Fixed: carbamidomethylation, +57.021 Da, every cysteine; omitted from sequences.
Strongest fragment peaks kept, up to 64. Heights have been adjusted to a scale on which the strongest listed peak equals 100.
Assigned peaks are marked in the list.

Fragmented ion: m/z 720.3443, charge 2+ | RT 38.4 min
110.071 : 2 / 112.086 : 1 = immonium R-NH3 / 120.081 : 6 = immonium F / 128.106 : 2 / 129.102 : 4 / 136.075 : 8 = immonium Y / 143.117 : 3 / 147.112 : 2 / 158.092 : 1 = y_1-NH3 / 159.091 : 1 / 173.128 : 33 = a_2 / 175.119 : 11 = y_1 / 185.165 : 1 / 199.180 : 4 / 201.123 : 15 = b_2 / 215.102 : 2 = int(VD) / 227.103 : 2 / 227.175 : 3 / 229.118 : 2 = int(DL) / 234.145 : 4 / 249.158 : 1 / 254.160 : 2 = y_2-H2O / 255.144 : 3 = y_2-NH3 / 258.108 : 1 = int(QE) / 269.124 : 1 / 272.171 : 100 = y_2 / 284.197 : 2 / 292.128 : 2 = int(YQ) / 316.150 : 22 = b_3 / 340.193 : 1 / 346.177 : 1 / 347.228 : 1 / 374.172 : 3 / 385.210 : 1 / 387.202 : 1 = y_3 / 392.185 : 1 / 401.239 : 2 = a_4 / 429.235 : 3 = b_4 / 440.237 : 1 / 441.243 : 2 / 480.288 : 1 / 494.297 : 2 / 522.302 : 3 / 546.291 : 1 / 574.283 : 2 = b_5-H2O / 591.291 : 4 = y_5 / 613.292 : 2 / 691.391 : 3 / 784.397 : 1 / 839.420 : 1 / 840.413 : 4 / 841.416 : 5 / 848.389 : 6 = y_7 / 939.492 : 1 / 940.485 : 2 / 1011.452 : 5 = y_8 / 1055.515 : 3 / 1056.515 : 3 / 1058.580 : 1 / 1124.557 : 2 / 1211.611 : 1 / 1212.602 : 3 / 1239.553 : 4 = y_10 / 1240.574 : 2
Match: TVDLYQEGFDPR
Probability correct: 0.99
Runners-up: none close
Formula: C64H94N16O22; Share of listed intensity explained: 74%; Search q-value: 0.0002; Precursor neutral mass: 1438.674 Da

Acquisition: Enzyme used for proteolysis: trypsin. MS/MS on Q Exactive, fragmentation by HCD.